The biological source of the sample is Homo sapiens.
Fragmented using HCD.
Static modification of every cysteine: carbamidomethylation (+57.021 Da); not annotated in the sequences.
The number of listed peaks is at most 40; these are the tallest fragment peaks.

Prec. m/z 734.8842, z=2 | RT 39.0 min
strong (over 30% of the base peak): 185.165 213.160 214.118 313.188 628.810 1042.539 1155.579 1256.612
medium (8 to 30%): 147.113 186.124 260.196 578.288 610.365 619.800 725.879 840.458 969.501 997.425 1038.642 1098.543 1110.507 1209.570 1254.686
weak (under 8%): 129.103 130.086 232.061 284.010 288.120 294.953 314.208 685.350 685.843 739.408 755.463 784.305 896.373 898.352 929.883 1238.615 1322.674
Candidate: VITGEETEHNVLK [confident, 99%]
Modifications: none | Calculated mass: 1467.7569 Da | Bond coverage: 11 of 12 | Neutral mass: 1467.754 Da
Fragment annotation:
129.103	y1-H2O
130.086	y1-NH3
147.113	y1
185.165	a2
186.124	internal-NV-CO
213.160	b2
214.118	internal-NV
260.196	y2
288.120	internal-TGE
314.208	b3
578.288	y10++
610.365	y5
619.800	y11-H2O++
628.810	y11++
685.350	y12++
725.879	prec-H2O++
739.408	y6
840.458	y7
969.501	y8
1098.543	y9
1110.507	b10
1155.579	y10
1209.570	b11
1238.615	y11-H2O
1256.612	y11
1322.674	b12